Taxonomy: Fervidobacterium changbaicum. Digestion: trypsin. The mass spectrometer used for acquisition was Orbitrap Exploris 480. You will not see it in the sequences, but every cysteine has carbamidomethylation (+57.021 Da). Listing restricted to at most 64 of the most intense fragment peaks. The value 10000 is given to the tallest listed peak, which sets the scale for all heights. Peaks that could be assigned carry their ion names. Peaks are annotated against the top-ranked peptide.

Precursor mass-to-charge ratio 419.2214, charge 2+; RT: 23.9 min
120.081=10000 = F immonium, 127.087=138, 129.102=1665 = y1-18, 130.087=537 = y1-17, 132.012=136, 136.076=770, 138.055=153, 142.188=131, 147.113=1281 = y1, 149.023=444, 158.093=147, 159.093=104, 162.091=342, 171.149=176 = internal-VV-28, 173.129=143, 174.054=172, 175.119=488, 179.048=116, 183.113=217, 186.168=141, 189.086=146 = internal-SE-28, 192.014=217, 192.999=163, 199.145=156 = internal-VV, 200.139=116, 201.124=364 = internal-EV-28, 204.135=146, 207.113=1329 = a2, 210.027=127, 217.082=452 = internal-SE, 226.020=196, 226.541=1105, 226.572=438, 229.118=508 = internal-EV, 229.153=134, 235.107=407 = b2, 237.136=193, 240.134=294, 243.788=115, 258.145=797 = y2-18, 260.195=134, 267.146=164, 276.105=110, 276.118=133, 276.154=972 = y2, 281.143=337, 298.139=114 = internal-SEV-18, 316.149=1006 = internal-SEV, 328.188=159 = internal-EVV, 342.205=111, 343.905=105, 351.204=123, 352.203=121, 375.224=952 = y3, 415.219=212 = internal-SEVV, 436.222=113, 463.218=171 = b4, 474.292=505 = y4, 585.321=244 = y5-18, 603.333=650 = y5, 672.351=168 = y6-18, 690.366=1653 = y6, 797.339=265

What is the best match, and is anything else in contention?
FSEVVEK
Match probability: 0.99
Other candidates: n/a